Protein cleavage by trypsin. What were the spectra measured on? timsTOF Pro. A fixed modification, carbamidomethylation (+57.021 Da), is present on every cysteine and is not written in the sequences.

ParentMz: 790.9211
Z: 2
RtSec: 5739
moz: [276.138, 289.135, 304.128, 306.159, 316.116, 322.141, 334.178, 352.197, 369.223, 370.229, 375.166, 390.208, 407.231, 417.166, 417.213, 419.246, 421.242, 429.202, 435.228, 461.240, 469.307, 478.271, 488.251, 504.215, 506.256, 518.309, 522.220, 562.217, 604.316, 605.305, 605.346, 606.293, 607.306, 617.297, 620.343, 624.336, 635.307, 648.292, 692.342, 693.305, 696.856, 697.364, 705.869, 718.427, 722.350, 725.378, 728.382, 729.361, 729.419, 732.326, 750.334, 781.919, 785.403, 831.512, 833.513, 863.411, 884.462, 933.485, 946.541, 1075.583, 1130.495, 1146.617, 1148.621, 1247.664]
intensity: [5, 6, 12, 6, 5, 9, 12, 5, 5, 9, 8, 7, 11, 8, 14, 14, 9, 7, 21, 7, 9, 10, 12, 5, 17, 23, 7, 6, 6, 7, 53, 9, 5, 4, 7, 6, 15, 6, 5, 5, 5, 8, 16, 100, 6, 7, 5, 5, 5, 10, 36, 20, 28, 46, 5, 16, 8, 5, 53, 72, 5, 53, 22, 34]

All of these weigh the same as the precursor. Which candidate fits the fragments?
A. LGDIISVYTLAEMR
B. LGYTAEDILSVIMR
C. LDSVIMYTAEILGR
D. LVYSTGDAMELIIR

Choice B, LGYTAEDILSVIMR. Matched b and y ions by option: 3 for A, 18 for B, 0 for C and 0 for D.

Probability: 99%
Explained peaks: y2-NH3 at 289.14, int(GYT-H2O) at 304.13, y2 at 306.16, int(AED) at 316.12, int(GYT) at 322.14, b3 at 334.18, a4 at 407.23, b4-H2O at 417.21, y3 at 419.25, b4 at 435.23, b5-H2O at 488.25, b5 at 506.26, y4 at 518.31, y5 at 605.35, a6 at 607.31, b6-H2O at 617.30, y11^2 at 624.34, b6 at 635.31, y12-H2O^2 at 696.86, y12-NH3^2 at 697.36, y12^2 at 705.87, y6 at 718.43, y13-H2O^2 at 725.38, b7-H2O at 732.33, b7 at 750.33, prec-H2O^2 at 781.92, y7 at 831.51, b8 at 863.41, y8 at 946.54, y9 at 1075.58, y10 at 1146.62, y11 at 1247.66